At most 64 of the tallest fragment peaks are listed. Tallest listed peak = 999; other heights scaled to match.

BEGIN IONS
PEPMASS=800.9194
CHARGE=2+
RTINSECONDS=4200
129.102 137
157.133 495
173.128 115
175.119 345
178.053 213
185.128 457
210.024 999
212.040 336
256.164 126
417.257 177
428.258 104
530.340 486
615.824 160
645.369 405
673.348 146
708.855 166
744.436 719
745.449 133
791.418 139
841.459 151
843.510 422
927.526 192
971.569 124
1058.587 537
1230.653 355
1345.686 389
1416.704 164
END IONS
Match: ALADGDSQVVDLGGKR (0.99)
Calculated mass: 1599.8216 Da
Error: +1.6 ppm
Bonds covered: 11 of 15
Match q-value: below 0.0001
Protein's organism: Pseudomonas aeruginosa
Observed mass: 1599.824 Da
Explained peaks: 744.436 y7, 1058.587 y10, 157.133 a2, 530.340 y5, 185.128 b2, 843.510 y8, 645.369 y6, 1345.686 y13, 1230.653 y12, 175.119 y1, 417.257 y4, 708.855 y14 2+, 1416.704 y14, 615.824 y12 2+, 673.348 y13 2+, 256.164 b3, 971.569 y9

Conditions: The sample is from Pseudomonas aeruginosa PAO1. Proteolysis: trypsin. MS/MS acquired on Q Exactive.